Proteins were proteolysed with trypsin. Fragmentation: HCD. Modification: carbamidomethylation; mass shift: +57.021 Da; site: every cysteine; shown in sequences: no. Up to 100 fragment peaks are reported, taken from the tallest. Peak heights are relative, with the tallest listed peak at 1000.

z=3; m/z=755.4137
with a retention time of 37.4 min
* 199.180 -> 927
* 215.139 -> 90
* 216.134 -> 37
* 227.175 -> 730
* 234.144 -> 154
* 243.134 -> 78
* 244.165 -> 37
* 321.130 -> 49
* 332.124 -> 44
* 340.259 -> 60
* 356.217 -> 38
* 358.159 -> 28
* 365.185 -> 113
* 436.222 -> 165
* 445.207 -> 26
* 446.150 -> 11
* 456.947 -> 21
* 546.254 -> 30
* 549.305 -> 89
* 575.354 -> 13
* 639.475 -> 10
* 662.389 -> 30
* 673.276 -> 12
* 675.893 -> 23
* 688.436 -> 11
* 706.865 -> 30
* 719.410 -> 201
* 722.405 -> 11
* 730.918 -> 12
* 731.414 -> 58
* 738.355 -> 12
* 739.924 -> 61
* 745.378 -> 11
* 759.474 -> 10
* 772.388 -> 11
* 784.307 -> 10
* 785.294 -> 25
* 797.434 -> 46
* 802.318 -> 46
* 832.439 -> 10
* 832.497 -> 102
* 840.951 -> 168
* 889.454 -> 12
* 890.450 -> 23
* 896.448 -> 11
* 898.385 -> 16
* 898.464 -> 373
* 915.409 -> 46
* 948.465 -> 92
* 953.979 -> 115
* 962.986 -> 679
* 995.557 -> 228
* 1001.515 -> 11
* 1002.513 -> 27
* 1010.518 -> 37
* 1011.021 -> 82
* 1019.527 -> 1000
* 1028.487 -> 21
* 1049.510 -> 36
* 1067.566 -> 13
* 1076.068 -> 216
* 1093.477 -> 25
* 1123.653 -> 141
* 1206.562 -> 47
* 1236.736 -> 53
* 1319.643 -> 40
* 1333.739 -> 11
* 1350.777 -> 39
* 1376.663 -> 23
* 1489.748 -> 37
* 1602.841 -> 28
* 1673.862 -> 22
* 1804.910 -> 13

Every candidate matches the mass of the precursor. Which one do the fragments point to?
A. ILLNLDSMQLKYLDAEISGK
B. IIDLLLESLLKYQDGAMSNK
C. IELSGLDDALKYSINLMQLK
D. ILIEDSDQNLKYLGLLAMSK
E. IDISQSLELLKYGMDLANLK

Option D.

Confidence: confident, 99%
Peaks accounted for: y_18^2 (1019.527); a_2 (199.180); b_2 (227.175); y_17^2 (962.986); y_16^2 (898.464); y_9 (995.557); y_19^2 (1076.068); y_7 (719.410); y_15^2 (840.951); y_4 (436.222); y_2 (234.144); y_10 (1123.653); y_17-H2O^2 (953.979); y_3 (365.185); y_8 (832.497); int. IE-CO (215.139); y_5 (549.305); y_18-NH3^2 (1011.021); int. IE (243.134); y_13^2 (739.924); b_3 (340.259); y_13-NH3^2 (731.414); y_11 (1236.736); y_14^2 (797.434); y_12 (1350.777); int. LIE (356.217); y_2-H2O (216.134); y_18-H2O^2 (1010.518); y_6 (662.389); int. IED (358.159); b_14 (1602.841); y_12^2 (675.893); b_9 (1028.487); y_19-NH3^2 (1067.566); y_16-H2O^2 (889.454); y_13-H2O^2 (730.918); int. DSDQ (446.150); y_15-NH3^2 (832.439)